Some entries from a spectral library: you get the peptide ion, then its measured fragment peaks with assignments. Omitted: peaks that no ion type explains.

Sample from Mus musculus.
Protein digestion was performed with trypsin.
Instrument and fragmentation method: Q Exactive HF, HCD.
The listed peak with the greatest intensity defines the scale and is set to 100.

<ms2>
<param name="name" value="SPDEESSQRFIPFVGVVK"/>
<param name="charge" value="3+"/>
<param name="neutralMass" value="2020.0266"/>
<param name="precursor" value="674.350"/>
<moz>102.055 120.081 129.102 130.086 147.113 157.097 185.092 213.087 217.082 217.135 245.078 245.130 246.181 282.109 300.119 342.132 344.198 373.233 401.219 402.272 429.161 500.288 508.718 582.257 638.801 645.340 668.683 688.912 732.421 732.925 745.462 796.940 797.443 861.466 910.475 918.978 967.513 1276.582</moz>
<rel>13 36 49 30 65 78 50 33 9 13 7 13 33 13 21 11 13 16 21 19 10 16 12 11 11 63 10 11 31 36 76 32 38 51 8 100 7 10</rel>
<assignment>"imm E" "imm F" "y1-H2O" "y1-NH3" "y1" "a2" "b2" "int. PD" "int. ES" "int. PF-CO" "int. DE" "int. PF" "y2" "b3-H2O" "b3" "int. PDE" "int. PFV" "y7 2+" "int. PFVG" "y4" "b4" "int. PFVGV" "b9 2+" "b10 2+" "b11 2+" "y17 3+" "parent-NH3 3+" "y12 2+" "y13 2+" "y13 2+ 13C" "y7" "y14 2+" "y14 2+ 13C" "y15 2+" "y16-NH3 2+" "y16 2+" "y17 2+" "b11"</assignment>
</ms2>
ID confidence: 99%

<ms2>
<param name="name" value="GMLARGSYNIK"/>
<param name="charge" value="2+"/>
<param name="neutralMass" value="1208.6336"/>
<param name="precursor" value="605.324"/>
<moz>129.102 130.086 136.076 147.113 161.074 189.070 260.196 302.154 357.215 373.187 374.240 475.731 529.294 596.325 596.812 673.339 681.352 808.414 836.411 891.456 950.451 1004.559 1021.568 1035.539 1063.538</moz>
<rel>41 33 14 62 13 15 20 6 3 3 6 6 6 7 12 6 6 7 24 12 100 4 5 43 21</rel>
<assignment>"y1-H2O" "y1-NH3" "imm Y" "y1" "a2" "b2" "y2" "b3" "y3-NH3" "b4" "y3" "b9 2+" "b5" "parent-H2O 2+" "parent-NH3 2+" "b7" "y6" "a8" "b8" "y8-NH3" "b9" "y9-NH3" "y9" "a10" "b10"</assignment>
</ms2>
ID confidence: 99%

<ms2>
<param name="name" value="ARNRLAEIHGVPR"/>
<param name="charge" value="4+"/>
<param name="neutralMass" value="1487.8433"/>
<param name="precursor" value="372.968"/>
<moz>102.056 110.072 112.087 136.589 175.119 228.145 241.136 249.649 251.151 255.145 272.172 283.164 339.705 341.710 354.536 368.712 368.963 371.240 406.230 428.261 462.773 481.261 559.811 565.320</moz>
<rel>3 79 3 2 12 2 2 4 5 15 25 20 5 5 9 2 3 5 100 67 32 4 10 6</rel>
<assignment>"imm E" "imm H" "imm R-NH3" "y2 2+" "y1" "b2" "b4-NH3 2+" "b4 2+" "int. IH" "y2-NH3" "y2" "y5 2+" "y6 2+" "b6 2+" "b9 3+" "parent-NH3 4+" "parent-NH3 4+ 13C" "y3" "b7 2+" "y4" "b8 2+" "b4-NH3" "b10 2+" "y5"</assignment>
</ms2>
ID confidence: 99%

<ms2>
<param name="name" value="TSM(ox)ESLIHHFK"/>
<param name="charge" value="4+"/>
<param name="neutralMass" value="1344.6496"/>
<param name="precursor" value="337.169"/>
<moz>102.055 110.072 120.081 129.102 130.086 147.113 171.076 189.088 284.653 294.181 341.195 388.206 397.738 431.238 496.769 550.290 568.296</moz>
<rel>17 100 34 47 27 48 33 8 37 24 42 11 11 40 14 8 36</rel>
<assignment>"imm E" "imm H" "imm F" "y1-H2O" "y1-NH3" "y1" "b2-H2O" "b2" "y4 2+" "y2" "y5 2+" "int. IHH" "y6 2+" "y3" "y8-H2O 2+" "y4-H2O" "y4"</assignment>
</ms2>
ID confidence: 99%

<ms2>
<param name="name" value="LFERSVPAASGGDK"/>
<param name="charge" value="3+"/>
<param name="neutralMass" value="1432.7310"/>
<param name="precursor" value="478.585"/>
<moz>102.055 120.081 129.102 130.087 147.113 233.165 240.135 262.140 317.109 319.161 351.674 376.183 463.214 472.249 534.252 546.304 587.297 605.283 633.335 660.834 702.341 704.407 732.404</moz>
<rel>18 45 100 49 100 26 15 14 9 12 77 28 55 10 73 13 34 67 33 23 58 63 62</rel>
<assignment>"imm E" "imm F" "y1-H2O" "y1-NH3" "y1" "a2" "int. PAA" "y2" "int. SGGD" "y3" "y8 2+" "y4" "y5" "int. ERSV" "y6" "b4" "y12 2+" "y7" "b5" "y13 2+" "y8" "a6" "b6"</assignment>
</ms2>
ID confidence: 99%

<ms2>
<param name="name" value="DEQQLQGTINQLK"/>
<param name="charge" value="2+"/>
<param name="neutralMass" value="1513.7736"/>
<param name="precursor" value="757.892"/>
<moz>101.071 129.102 130.086 147.113 217.081 245.076 260.196 355.125 370.211 373.135 501.193 502.298 614.276 615.381 626.855 700.377 716.433 773.455 883.506 884.482 901.520 1013.503 1014.596 1125.629 1127.521 1142.653</moz>
<rel>66 33 26 54 40 48 24 10 11 45 41 39 23 15 14 15 14 100 25 64 54 22 57 19 10 19</rel>
<assignment>"imm Q" "y1-H2O" "y1-NH3" "y1" "a2" "b2" "y2" "b3-H2O" "int. QQL" "b3" "b4" "y4" "b5" "y5" "y11-H2O 2+" "y12 2+" "y6" "y7" "y8-H2O" "y8-NH3" "y8" "b9" "y9" "y10-NH3" "b10" "y10"</assignment>
</ms2>
ID confidence: 99%